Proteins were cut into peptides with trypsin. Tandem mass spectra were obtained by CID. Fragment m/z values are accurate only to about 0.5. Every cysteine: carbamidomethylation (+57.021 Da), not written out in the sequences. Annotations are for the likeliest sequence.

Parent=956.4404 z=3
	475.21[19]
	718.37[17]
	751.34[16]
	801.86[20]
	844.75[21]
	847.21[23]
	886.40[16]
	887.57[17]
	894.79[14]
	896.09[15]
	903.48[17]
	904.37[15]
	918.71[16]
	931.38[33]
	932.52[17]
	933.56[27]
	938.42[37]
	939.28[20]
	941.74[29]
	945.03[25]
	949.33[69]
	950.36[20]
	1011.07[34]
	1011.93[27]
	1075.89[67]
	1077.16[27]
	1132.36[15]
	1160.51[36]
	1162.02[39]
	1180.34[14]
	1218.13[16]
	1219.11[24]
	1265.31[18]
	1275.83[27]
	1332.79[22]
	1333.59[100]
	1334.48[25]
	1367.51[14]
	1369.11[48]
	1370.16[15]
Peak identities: none
Top candidate: not identified